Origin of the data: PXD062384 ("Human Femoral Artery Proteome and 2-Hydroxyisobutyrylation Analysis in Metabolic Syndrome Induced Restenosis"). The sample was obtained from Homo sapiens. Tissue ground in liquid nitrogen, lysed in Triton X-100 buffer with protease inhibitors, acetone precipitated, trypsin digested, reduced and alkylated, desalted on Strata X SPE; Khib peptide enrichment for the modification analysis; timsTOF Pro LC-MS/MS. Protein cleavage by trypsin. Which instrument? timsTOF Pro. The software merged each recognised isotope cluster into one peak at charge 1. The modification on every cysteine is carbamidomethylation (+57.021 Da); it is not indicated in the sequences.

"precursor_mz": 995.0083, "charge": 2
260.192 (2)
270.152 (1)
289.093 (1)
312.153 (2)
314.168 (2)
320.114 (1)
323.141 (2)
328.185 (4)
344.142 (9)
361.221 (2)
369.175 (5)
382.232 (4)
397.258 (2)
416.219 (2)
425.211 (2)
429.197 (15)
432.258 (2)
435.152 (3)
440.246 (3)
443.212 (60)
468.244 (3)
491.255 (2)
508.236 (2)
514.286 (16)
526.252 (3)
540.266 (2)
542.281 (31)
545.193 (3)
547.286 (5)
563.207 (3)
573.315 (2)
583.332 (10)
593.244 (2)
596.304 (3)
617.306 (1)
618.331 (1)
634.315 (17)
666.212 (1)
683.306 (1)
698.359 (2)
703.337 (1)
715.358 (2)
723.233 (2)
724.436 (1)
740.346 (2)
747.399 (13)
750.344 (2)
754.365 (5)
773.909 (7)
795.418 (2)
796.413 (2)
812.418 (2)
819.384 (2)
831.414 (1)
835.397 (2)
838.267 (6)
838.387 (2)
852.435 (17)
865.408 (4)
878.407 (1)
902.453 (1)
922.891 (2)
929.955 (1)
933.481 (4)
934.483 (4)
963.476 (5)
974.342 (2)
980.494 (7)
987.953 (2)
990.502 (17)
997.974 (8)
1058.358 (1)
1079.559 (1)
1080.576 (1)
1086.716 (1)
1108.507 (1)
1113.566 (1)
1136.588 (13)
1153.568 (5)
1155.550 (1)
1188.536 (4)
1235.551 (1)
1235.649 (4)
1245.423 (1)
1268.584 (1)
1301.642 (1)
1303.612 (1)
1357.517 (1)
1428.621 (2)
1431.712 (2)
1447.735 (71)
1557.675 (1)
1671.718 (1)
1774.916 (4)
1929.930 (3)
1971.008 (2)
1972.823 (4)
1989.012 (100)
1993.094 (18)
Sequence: VDIDVPDVGVQGPDWHLK
Est. probability: 99%
Modifications: none
Precursor mass error: +0.9 ppm
Backbone bonds with an ion: 14 of 17
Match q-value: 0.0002
Protein: Neuroblast differentiation-associated protein AHNAK (AHNAK, Q09666)
Species: Homo sapiens
Measured neutral mass: 1988.002 Da
Stretches of unproven order: V1-D2, P6-D7, L17-K18
Marked peaks:
260.192  y2
312.153  int(DVP)
328.185  b3
344.142  int(DID)
369.175  int(PDVG)
397.258  y3
425.211  b4-H2O
443.212  b4
468.244  int(PDVGV)
514.286  a5
542.281  b5
583.332  y4
596.304  int(PDVGVQ)
618.331  y11++
698.359  y5
715.358  y13-H2O++
754.365  b7
773.909  y14++
795.418  y6
831.414  y15++
835.397  y7-NH3
852.435  y7
865.408  b16++
963.476  y8-NH3
980.494  y8
1079.559  y9
1136.588  y10
1235.649  y11
1447.735  y13
1774.916  y16
1989.012  p